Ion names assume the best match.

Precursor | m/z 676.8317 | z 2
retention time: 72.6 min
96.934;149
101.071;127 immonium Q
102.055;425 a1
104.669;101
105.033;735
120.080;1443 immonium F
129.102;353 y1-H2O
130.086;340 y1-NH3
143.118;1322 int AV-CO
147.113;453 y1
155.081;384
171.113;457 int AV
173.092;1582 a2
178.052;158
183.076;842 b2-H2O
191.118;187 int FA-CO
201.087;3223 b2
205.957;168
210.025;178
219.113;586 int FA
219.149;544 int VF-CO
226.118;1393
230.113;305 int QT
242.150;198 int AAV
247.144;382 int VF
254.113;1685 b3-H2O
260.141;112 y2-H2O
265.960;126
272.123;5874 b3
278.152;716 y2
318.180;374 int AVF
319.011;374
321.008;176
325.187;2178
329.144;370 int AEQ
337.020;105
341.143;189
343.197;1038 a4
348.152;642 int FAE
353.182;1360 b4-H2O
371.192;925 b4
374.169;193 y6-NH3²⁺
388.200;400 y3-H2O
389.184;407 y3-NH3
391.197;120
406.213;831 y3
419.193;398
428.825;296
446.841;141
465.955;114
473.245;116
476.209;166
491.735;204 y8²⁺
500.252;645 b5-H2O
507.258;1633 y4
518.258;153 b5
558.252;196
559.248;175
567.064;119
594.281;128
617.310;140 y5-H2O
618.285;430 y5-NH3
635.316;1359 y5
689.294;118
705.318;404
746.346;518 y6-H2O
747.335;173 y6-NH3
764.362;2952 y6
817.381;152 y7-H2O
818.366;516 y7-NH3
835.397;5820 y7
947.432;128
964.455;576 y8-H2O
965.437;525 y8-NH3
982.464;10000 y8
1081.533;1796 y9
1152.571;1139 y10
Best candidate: EAAVFAEQTQMK
ID confidence: 0.99
Molecular formula: C58H93N15O20S | Error: +3.4 ppm | Explained intensity: 86% | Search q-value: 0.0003 | Protein match: Eukaryotic translation initiation factor 3 subunit a (Tc00.1047053507975.80, Q4DDN0) | Position in protein: 492-503 | Organism: Trypanosoma cruzi | Stretches of unproven order: E1-A2

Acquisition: Species in the dataset: Leishmania tarentolae and Trypanosoma cruzi strain CL Brener. The protease here was trypsin. Instrument = Q Exactive.